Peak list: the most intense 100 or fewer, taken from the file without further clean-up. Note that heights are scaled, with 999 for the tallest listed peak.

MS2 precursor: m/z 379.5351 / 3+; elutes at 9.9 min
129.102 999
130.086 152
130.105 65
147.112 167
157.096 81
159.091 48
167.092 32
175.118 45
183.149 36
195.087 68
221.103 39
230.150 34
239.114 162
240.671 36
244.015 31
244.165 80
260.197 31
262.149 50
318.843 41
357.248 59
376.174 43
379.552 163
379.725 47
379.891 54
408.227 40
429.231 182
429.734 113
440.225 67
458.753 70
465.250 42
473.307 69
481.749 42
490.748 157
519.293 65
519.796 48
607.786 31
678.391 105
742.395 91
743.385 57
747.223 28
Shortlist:
1) GVTHHM(ox)TPLK: secure, 99%
Molecular formula: C49H81N15O14S; Monoisotopic mass: 1135.5808 Da; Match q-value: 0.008; From protein: E1 ubiquitin-activating enzyme (uba-1, Q27481); Position in protein: 456-465; Species: Caenorhabditis elegans; Order not shown by the fragments: G1-V2, H5-T7
Fragment matches: 129.102 [a2], 130.086 [y1-NH3], 130.105 [a2 isotope], 147.112 [y1], 157.096 [b2], 221.103 [TH-H2O internal], 230.150 [a3], 239.114 [TH internal], 260.197 [y2], 357.248 [y3], 376.174 [THH internal], 408.227 [y7-CH4SO²⁺], 440.225 [y7²⁺], 458.753 [y8-CH4SO²⁺], 481.749 [y8-H2O²⁺], 490.748 [y8²⁺], 678.391 [y6-CH4SO], 742.395 [y6]

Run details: The biological source of the sample is Caenorhabditis elegans. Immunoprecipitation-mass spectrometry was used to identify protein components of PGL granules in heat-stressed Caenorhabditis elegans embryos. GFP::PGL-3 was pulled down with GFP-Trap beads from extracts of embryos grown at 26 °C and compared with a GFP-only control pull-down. Sample details: material: embryos; treatment: heat stress (26 °C); extract: GFP-Trap immunoprecipitation. The protein sample was treated with trypsin for digestion. The instrument was Orbitrap Exploris 480, and the fragmentation method was HCD.